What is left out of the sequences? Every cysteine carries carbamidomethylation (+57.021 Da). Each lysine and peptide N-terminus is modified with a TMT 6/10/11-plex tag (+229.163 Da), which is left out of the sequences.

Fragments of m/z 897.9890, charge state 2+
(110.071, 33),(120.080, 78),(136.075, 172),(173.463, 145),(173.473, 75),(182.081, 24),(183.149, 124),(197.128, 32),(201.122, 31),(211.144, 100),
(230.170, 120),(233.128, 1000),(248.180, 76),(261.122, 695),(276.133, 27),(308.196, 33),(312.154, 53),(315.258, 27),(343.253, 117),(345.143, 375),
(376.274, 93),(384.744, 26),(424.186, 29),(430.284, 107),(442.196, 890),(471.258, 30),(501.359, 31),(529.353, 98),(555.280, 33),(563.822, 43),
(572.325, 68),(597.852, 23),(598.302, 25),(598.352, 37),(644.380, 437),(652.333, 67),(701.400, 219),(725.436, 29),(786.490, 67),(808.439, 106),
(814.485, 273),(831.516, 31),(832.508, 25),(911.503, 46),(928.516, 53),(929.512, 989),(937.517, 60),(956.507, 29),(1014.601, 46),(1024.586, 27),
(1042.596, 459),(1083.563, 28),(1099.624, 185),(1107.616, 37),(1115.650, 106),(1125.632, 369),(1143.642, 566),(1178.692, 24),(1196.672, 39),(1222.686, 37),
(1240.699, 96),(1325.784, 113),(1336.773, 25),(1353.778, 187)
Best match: LSVDGLDLTPLPYY
Probability: 0.99
PTMs: only the fixed ones; Calculated mass: 1793.9654 Da; Precursor error: -1.1 ppm; Matched intensity: 84%; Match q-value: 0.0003; Protein match: Nitrilase-like protein (CTHT_0015530, G0S207); Residues: 362-375; Organism: Chaetomium thermophilum; Precursor neutral mass: 1793.963 Da
Fragment assignments:
* 136.075 = Imm-Y
* 182.081 = y1
* 183.149 = int PL-CO
* 211.144 = int PL
* 230.170 = intact tag
* 233.128 = int PY-CO
* 261.122 = int PY
* 308.196 = int PLP
* 315.258 = a1
* 343.253 = b1
* 345.143 = y2
* 424.186 = y3-H2O
* 430.284 = b2
* 442.196 = y3
* 471.258 = int PLPY
* 501.359 = a3
* 529.353 = b3
* 555.280 = y4
* 644.380 = b4
* 652.333 = y5
* 701.400 = b5
* 786.490 = a6
* 814.485 = b6
* 911.503 = b7-H2O
* 929.512 = b7
* 1014.601 = a8
* 1024.586 = b8-H2O
* 1042.596 = b8
* 1115.650 = a9
* 1125.632 = b9-H2O
* 1143.642 = b9
* 1222.686 = b10-H2O
* 1240.699 = b10
* 1325.784 = a11
* 1353.778 = b11

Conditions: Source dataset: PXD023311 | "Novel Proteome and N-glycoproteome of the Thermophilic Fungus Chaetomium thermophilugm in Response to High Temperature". Sample: Thermochaetoides thermophila. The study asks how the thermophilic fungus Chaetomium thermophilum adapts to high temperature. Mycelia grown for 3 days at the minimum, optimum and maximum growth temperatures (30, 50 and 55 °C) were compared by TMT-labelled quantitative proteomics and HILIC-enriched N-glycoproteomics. Conditions of this sample: strain: CGMCC 3.17990; material: mycelium; medium: CCM medium; time: 3 days growth; temperature: 30, 50 and 55 °C mixed in one TMT set; fraction: 4. Protein cleavage by trypsin. MS2 spectra: HCD, acquired on Q Exactive Plus.